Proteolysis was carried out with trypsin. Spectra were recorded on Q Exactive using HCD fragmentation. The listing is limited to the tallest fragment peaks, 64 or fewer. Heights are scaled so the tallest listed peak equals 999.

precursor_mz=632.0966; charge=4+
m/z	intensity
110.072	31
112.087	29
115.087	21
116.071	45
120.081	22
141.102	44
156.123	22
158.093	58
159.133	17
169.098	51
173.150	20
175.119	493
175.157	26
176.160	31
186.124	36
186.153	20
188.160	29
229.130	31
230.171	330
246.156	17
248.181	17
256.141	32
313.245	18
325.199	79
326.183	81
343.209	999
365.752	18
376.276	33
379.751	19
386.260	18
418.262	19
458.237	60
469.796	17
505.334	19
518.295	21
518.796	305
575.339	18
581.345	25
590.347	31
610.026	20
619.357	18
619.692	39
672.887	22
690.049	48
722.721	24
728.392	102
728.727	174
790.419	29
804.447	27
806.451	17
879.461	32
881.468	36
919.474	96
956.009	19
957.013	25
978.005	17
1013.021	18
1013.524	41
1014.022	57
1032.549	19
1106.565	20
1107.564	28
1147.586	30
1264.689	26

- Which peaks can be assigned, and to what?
  112.087 imm R-NH3 | 120.081 imm F | 141.102 internal PA-CO | 158.093 y1-NH3 | 169.098 internal PA | 175.119 y1 | 229.130 y2-NH3 | 230.171 tag ion | 246.156 y2 | 325.199 y3-H2O | 326.183 y3-NH3 | 343.209 y3 | 379.751 b3²⁺ | 458.237 y4 | 505.334 internal FK[+229.1629] | 518.796 b5²⁺ | 575.339 b6²⁺ | 590.347 b9³⁺ | 619.357 b10³⁺ | 619.692 b10³⁺ iso1 | 690.049 b12³⁺ | 728.392 b13³⁺ | 728.727 b13³⁺ iso1 | 1264.689 b7

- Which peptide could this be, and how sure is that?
  - [+229.1629]-NGK[+229.1629]YDLDFK[+229.1629]SPDDPAR 99%

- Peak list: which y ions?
  y1, y2, y3 and y4.

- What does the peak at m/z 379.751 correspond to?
  The peak at m/z 379.751 belongs to b3²⁺, i.e. the first 3 residues (NGK), charge 2+.

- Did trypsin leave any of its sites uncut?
  The enzyme failed to cut after K3 and K9, giving a count of 2.

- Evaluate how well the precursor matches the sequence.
  The error is +1.7 ppm relative to the theoretical m/z of 632.0955.